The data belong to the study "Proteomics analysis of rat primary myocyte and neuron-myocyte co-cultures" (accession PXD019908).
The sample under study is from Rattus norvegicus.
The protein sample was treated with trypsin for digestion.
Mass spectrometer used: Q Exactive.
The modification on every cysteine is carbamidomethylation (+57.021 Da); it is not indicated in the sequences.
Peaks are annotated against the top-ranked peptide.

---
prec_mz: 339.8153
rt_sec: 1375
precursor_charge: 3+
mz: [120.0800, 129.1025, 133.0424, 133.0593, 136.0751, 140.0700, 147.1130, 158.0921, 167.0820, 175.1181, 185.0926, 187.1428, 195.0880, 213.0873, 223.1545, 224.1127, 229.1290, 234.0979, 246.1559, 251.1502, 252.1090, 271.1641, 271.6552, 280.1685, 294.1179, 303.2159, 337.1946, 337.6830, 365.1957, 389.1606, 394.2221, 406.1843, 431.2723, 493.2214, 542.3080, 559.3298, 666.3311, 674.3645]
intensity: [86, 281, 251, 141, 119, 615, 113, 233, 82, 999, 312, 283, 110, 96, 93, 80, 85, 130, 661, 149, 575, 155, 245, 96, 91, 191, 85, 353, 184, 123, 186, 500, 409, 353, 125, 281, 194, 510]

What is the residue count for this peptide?
It has 9 residues.

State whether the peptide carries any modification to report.
No, none to report.

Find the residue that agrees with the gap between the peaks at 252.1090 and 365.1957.
It works out to 113.0867, which fits leucine or isoleucine (L/I) (residue mass 113.0841).

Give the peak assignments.
imm C(cam)	133.0424
y1-NH3	158.0921
y1	175.1181
int(GH)	195.0880
int(HL-CO)	223.1545
a3	224.1127
y2-NH3	229.1290
b3-H2O	234.0979
y2	246.1559
int(HL)	251.1502
b3	252.1090
b4	365.1957
y3-NH3	389.1606
y3	406.1843
y4	493.2214

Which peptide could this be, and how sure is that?
GGHLCSCAR
P(correct): 99%

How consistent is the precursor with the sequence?
The calculated m/z is 339.8166, so the error is -3.9 ppm.

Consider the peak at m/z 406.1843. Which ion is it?
The ion y3 gives the peak at m/z 406.1843; it corresponds to the last 3 residues (CAR), charge 1+.

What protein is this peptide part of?
Prolow-density lipoprotein receptor-related protein 1 (Lrp1, G3V928), residues 3844 to 3852.